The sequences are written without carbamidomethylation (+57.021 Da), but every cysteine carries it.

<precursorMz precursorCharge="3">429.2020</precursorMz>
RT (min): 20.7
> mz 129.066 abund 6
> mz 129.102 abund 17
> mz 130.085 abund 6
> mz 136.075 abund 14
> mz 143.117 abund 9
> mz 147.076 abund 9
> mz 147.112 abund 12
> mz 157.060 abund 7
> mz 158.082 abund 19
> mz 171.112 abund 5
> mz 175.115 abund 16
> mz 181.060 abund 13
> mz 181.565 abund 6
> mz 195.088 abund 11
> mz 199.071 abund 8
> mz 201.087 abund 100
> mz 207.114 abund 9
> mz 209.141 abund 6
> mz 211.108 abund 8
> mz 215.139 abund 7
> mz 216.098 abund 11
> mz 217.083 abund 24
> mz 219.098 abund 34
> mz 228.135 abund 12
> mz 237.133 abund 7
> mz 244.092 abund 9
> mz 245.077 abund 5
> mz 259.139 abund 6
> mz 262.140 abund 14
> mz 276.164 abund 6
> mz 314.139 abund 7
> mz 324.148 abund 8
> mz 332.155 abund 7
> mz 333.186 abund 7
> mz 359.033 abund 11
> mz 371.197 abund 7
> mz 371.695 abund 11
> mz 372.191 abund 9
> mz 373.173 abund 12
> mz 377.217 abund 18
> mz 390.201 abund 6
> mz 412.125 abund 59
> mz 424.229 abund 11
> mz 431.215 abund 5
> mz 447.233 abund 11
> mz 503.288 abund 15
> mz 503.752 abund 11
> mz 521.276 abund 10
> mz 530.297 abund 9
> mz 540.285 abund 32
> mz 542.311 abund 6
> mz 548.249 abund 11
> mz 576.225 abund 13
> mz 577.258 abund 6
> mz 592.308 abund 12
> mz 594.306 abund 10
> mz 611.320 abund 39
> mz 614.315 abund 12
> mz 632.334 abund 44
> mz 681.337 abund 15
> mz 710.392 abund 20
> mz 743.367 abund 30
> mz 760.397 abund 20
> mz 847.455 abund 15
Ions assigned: 136.08 imm. Y; 217.08 a2; 245.08 b2; 259.14 y2-NH3; 276.16 y2; 377.22 y3; 424.23 y7 2+; 521.28 y9 2+; 540.29 y4; 576.23 b5; 611.32 y5; 710.39 y6; 847.46 y7
Possible sequences:
1) DEGHHVAYTTR - 99%
Calculated monoisotopic mass: 1284.5847 Da | Mass error: -0.4 ppm | Residues whose order the peaks leave open: D1-E2, G3-H4, T10-R11

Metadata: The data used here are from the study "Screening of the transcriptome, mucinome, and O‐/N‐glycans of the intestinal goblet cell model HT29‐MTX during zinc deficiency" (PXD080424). The sample was obtained from Homo sapiens. The digest was prepared with trypsin. MS/MS on Orbitrap Eclipse, fragmentation by HCD.